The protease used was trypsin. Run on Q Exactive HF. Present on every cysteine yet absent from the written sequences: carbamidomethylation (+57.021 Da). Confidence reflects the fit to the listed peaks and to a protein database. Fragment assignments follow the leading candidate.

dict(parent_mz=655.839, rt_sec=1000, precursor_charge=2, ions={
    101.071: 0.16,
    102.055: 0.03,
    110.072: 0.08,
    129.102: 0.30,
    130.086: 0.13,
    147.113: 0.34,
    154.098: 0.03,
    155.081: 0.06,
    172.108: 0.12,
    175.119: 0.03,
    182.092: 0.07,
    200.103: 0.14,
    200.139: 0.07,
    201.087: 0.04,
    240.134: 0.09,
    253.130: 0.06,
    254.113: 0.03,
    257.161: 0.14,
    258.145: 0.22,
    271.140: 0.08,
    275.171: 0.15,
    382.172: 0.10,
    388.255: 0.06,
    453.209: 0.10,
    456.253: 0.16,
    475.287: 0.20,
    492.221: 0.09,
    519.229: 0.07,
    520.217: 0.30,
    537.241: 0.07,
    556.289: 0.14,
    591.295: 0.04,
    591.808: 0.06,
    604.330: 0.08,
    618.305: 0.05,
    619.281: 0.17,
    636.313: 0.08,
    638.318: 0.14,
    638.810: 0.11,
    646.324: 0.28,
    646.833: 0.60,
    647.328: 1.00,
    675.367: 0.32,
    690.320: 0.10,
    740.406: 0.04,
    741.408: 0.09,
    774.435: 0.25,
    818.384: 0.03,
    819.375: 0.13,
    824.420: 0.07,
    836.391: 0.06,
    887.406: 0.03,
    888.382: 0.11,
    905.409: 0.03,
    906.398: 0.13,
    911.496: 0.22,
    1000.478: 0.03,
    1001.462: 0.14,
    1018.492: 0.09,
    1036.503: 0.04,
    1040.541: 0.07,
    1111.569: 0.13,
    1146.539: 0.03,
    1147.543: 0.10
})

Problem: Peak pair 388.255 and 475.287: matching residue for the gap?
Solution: The match is serine (S): gap 87.032, residue mass 87.032.

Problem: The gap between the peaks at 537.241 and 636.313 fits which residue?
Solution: Peak-to-peak difference 99.072; matches valine (V), residue mass 99.068.

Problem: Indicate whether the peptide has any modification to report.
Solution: No.

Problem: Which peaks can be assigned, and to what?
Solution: y1 147.113, y2 275.171, y3 388.255, y4 475.287, y5 604.330, y6 675.367, y7 774.435, y8 911.496, y8²⁺ 456.253, y9 1040.541, y10 1111.569, y10²⁺ 556.289, y11²⁺ 591.808, b2 200.103, b3 271.140, b5 537.241, b6 636.313, b8 836.391, b10 1036.503, y1-H2O 129.102, y1-NH3 130.086, y2-H2O 257.161, y2-NH3 258.145, b2-H2O 182.092, b3-H2O 253.130, b3-NH3 254.113, b4-H2O 382.172, b5-H2O 519.229, b5-NH3 520.217, b6-H2O 618.305, b6-NH3 619.281, b7-NH3 690.320, b8-H2O 818.384, b9-H2O 905.409, b9-NH3 906.398, b9-H2O²⁺ 453.209, b10-H2O 1018.492, b11-NH3 1147.543, a1 101.071, a2 172.108, precursor-H2O²⁺ 646.833, precursor-NH3²⁺ 647.328, int(AE) 201.087, imm E 102.055, imm H 110.072

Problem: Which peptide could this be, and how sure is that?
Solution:
  QAAEHVAESLQK (99%)

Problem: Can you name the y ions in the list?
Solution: y1, y2, y3, y4, y5, y6, y7, y8, y9, y10 and y11.

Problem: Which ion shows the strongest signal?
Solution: The peak at m/z 647.328 is the ion precursor-NH3²⁺, which here means the whole peptide after loss of ammonia.

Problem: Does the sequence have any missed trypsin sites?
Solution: No site was missed.